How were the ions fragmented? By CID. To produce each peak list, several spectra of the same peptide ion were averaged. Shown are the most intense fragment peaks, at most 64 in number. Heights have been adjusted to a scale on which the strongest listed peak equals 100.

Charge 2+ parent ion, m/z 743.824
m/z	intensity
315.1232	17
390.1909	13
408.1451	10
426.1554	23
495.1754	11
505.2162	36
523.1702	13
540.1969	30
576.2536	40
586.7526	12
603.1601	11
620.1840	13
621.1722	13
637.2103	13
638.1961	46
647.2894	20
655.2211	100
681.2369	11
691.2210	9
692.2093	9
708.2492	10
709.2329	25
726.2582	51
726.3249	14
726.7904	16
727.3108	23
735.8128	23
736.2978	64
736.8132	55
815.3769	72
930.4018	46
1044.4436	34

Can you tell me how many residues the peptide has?
The peptide has 14 residues.

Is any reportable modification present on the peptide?
No, none to report.

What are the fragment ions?
655.2211 -> b6-17 | 815.3769 -> y8 | 726.2582 -> b7-17 | 930.4018 -> y9 | 576.2536 -> y5 | 505.2162 -> y4 | 1044.4436 -> y10 | 540.1969 -> b5-17 | 727.3108 -> y7-17 | 426.1554 -> b4-17 | 647.2894 -> y6 | 315.1232 -> b3 | 726.3249 -> y7-18 | 390.1909 -> y3 | 586.7526 -> y11^2

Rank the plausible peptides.
QGEQNDAPAADENK
ID confidence: 99%
Also possible: none close